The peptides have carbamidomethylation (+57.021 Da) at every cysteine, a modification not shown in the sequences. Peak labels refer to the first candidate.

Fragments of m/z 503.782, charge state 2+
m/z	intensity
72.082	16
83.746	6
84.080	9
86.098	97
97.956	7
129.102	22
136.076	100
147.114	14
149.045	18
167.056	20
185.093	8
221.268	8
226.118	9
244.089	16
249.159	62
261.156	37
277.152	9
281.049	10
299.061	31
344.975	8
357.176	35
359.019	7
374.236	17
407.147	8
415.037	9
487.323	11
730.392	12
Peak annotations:
imm. Y 136.076
imm. L/I 86.098
a(2) 249.159
y(2) 261.156
NEL internal 357.176
y(1)-H2O 129.102
y(3) 374.236
y(1) 147.114
y(4) 487.323
b(2) 277.152
imm. K-NH3 84.080
Best match: LYNELINK (prob. 98%)
Calculated mass: 1005.5495 Da | Bonds covered: 5 of 7 | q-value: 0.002 | From protein: Alpha-1,4 glucan phosphorylase (malP, A0A0H2ZN54) | Taxon: Streptococcus pneumoniae | Observed mass: 1005.549 Da

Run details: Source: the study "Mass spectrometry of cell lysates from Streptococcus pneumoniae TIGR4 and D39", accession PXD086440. Species listed for the study: Streptococcus pneumoniae TIGR4 and Streptococcus pneumoniae D39. Sample details: strain: D39; genotype: wild type; material: cell lysate; extract: size-exclusion fractions 4-5, >10 kDa, SDS-PAGE band. Proteins were digested with trypsin. Instrument of acquisition: Q Exactive HF.